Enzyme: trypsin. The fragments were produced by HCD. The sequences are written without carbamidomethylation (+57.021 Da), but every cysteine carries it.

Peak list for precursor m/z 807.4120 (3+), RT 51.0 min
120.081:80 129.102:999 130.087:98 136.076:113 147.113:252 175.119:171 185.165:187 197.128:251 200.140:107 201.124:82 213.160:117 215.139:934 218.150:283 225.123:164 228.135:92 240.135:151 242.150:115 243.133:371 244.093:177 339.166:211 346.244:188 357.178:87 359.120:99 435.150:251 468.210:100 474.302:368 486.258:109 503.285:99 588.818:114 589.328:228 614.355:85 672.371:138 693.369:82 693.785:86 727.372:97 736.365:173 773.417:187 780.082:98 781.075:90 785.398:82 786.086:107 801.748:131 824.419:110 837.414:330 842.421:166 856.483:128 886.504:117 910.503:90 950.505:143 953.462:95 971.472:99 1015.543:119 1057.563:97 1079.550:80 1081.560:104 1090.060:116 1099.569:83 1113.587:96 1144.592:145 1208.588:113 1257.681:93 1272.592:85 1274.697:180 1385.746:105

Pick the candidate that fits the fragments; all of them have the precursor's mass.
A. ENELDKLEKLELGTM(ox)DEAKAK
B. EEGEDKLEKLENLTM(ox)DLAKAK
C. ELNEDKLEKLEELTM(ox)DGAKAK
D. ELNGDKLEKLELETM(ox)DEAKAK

Answer: C

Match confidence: 99%
Peak labels: 129.102 y1-H2O+, 130.087 y1-NH3+, 147.113 y1+, 200.140 y2-H2O+, 201.124 y2-NH3+, 215.139 a2+, 218.150 y2+, 225.123 b2-H2O+, 228.135 internal LN, 243.133 b2+, 244.093 internal NE, 339.166 b3-H2O+, 346.244 y3+, 357.178 b3+, 359.120 internal NED, 468.210 b4-H2O+, 474.302 y5+, 486.258 internal EDKL, 589.328 y6+, 672.371 y7-CH4SO+, 736.365 y7+, 773.417 y8-CH4SO+, 801.748 prec-NH3+++, 824.419 b7-H2O+, 837.414 y8+, 842.421 b7+, 886.504 y9-CH4SO+, 910.503 y16++, 950.505 y9+, 953.462 b8-H2O+, 971.472 b8+, 1015.543 y10-CH4SO+, 1079.550 y10+, 1081.560 b9-H2O+, 1099.569 b9+, 1208.588 y11+